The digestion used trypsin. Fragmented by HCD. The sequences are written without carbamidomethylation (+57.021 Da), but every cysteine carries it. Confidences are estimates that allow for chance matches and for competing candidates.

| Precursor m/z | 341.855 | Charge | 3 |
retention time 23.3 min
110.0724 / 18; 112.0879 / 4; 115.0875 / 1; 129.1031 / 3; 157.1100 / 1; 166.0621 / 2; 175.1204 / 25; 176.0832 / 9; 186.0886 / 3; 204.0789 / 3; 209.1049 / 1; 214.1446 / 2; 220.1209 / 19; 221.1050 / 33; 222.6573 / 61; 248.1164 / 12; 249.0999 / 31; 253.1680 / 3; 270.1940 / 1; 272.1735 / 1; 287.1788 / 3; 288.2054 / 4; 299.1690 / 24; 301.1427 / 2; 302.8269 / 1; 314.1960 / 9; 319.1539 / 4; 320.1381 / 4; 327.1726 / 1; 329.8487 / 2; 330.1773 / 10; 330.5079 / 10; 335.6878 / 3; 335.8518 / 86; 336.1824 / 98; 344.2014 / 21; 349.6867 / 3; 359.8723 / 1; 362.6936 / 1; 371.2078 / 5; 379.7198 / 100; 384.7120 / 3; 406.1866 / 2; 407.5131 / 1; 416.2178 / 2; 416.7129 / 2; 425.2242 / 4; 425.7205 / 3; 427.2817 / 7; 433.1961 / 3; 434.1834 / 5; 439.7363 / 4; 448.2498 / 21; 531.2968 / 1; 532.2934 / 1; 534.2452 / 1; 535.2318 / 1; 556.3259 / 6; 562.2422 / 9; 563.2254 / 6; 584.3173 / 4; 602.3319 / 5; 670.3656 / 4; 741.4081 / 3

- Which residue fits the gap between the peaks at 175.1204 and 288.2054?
  The distance between the peaks is 113.0850, which fits the residue mass of leucine or isoleucine (L/I), 113.0841.

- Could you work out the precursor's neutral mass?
  The value is 1022.543 Da, the product of (m/z − 1.00728) and 3.

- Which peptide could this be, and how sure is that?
  QHANERLR (confidence 99%)

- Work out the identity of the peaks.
  * 110.0724 = immonium H
* 112.0879 = immonium R-NH3
* 157.1100 = y1-H2O+
* 175.1204 = y1+
* 186.0886 = internal AN
* 209.1049 = internal HA
* 214.1446 = y3-NH3++
* 222.6573 = y3++
* 248.1164 = b2-H2O+
* 249.0999 = b2-NH3+
* 270.1940 = y2-H2O+
* 287.1788 = y4++
* 288.2054 = y2+
* 299.1690 = y7+++
* 319.1539 = b3-H2O+
* 320.1381 = b3-NH3+
* 335.6878 = y5-NH3++
* 335.8518 = prec-H2O+++
* 336.1824 = prec-NH3+++
* 344.2014 = y5++
* 371.2078 = y6-NH3++
* 379.7198 = y6++
* 416.2178 = b7-H2O++
* 416.7129 = b7-NH3++
* 425.2242 = b7++
* 427.2817 = y3-NH3+
* 433.1961 = b4-H2O+
* 434.1834 = b4-NH3+
* 439.7363 = y7-NH3++
* 448.2498 = y7++
* 556.3259 = y4-NH3+
* 562.2422 = b5-H2O+
* 563.2254 = b5-NH3+
* 670.3656 = y5-NH3+
* 741.4081 = y6-NH3+